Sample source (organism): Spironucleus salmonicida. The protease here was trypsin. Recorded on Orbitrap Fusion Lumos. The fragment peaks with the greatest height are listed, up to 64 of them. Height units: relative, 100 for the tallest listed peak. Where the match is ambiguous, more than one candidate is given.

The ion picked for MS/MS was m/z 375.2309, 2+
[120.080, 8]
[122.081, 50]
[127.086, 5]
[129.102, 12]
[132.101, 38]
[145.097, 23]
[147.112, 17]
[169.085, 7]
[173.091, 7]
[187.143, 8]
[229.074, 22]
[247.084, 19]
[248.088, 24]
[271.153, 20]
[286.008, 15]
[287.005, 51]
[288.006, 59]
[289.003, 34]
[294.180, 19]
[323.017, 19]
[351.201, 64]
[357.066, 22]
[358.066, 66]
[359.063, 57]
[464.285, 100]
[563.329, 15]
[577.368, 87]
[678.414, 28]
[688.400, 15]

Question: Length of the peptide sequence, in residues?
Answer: Peptide length = 7 residues.

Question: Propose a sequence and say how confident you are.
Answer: ATILGFK
Certainty: 99%

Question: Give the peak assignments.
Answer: 147.112 y1, 294.180 y2, 351.201 y3, 464.285 y4, 577.368 y5, 678.414 y6, 173.091 b2, 129.102 y1-18, 145.097 a2, 120.080 imm(F)

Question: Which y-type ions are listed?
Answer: y1, y2, y3, y4, y5 and y6.

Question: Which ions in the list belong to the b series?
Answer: b2.

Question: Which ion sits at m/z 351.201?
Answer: The ion y3 accounts for m/z 351.201: the last 3 residues (GFK), charge 1+.